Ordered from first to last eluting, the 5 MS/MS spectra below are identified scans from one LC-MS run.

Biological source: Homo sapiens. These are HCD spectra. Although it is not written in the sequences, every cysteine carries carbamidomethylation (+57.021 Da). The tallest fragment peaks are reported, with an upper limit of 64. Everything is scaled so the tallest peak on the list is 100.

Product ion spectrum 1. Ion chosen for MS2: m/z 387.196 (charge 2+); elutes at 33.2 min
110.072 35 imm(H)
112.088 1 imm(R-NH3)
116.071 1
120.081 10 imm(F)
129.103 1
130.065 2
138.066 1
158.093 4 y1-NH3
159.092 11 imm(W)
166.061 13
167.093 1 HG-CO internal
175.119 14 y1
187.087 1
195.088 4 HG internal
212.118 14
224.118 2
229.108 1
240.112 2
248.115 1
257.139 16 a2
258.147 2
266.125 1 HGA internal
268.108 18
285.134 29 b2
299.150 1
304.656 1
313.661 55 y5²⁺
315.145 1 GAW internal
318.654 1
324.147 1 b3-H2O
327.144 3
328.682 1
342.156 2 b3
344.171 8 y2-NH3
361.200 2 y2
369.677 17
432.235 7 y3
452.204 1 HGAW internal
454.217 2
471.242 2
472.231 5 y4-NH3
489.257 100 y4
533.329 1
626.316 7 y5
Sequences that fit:
1. FHGAWR, near certain
Intensity explained: 78%; Protein match: Chitinase-3-like protein 1 (CHI3L1, P36222); Species: Homo sapiens; Residues whose order the peaks leave open: none

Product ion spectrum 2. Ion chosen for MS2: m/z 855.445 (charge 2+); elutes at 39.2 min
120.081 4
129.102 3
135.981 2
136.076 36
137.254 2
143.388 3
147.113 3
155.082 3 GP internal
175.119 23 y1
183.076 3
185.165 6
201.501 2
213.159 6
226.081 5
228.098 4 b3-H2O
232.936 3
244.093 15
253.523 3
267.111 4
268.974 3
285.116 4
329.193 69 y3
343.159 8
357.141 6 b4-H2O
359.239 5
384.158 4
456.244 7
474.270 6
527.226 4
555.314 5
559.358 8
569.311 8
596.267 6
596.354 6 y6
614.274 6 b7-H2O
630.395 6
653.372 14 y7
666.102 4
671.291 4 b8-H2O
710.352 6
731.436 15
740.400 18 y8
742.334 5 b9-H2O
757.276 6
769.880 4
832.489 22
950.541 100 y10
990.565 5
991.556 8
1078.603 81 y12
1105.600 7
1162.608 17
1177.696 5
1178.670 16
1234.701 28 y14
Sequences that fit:
1. ASSETGVGAPISGPGIPGR, very likely
Intensity explained: 56%; Protein match: Chitinase-3-like protein 1 (CHI3L1, P36222); Species: Homo sapiens; Residues whose order the peaks leave open: A1-T5, G6-V7, G8-A9, P10-I11, P14-I16, P17-G18

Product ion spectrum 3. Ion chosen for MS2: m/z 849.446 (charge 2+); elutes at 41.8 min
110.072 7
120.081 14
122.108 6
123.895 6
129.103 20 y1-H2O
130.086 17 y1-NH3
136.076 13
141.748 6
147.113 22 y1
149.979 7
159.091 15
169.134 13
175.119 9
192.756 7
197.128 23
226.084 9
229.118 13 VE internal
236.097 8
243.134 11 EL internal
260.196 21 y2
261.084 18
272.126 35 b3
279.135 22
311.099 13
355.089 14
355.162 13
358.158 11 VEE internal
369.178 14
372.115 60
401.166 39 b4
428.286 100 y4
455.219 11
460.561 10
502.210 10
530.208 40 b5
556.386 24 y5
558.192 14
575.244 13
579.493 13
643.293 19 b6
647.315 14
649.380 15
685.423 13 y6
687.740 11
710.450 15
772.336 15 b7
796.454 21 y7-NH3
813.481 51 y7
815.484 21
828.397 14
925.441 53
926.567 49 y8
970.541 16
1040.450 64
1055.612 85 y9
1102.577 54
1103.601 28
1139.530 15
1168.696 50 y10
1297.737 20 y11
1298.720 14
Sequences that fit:
1. GDVEELEIQEKPALK, very likely
Intensity explained: 49%; Protein match: Cleavage and polyadenylation specificity factor subunit 3 (CPSF3, Q9UKF6); Species: Homo sapiens; Residues whose order the peaks leave open: G1-V3, P12-A13

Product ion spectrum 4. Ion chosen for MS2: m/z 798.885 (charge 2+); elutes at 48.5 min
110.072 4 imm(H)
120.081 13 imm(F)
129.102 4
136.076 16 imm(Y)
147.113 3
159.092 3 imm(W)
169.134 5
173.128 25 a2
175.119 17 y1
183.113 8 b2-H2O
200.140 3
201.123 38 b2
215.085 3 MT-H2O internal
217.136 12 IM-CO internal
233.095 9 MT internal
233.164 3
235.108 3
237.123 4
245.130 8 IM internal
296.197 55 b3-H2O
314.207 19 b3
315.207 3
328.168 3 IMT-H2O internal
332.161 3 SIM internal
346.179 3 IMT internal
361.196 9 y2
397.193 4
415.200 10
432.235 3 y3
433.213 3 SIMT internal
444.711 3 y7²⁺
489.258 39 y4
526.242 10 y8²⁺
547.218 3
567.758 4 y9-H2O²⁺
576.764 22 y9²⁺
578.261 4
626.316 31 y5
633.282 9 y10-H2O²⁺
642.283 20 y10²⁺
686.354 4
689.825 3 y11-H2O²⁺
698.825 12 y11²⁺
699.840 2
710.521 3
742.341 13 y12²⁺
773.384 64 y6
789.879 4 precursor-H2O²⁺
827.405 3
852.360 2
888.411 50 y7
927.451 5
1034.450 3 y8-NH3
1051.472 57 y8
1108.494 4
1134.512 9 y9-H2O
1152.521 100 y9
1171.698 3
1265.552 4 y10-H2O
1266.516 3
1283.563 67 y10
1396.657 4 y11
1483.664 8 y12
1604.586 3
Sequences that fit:
1. ISIMTYDFHGAWR, near certain
Intensity explained: 91%; Protein match: Chitinase-3-like protein 1 (CHI3L1, P36222); Species: Homo sapiens; Residues whose order the peaks leave open: none

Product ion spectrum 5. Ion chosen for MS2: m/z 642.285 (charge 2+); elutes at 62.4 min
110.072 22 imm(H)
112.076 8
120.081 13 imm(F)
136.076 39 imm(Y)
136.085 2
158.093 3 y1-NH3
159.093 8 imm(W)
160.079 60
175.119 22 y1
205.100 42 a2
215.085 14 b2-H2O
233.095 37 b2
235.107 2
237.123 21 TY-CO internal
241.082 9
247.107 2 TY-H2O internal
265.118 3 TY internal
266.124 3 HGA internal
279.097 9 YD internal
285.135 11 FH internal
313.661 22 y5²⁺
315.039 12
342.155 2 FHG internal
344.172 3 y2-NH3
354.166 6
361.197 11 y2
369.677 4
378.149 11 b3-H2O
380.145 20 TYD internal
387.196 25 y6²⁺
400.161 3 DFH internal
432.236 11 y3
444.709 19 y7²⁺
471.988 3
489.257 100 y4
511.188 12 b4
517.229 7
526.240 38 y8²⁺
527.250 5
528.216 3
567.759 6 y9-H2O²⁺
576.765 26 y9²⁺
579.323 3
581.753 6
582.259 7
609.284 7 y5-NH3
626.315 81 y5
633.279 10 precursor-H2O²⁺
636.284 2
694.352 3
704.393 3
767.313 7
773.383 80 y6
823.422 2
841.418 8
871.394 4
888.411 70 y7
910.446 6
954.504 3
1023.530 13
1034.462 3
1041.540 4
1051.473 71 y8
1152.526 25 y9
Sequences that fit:
1. MTYDFHGAWR, near certain
Intensity explained: 82%; Protein match: Chitinase-3-like protein 1 (CHI3L1, P36222); Species: Homo sapiens; Residues whose order the peaks leave open: none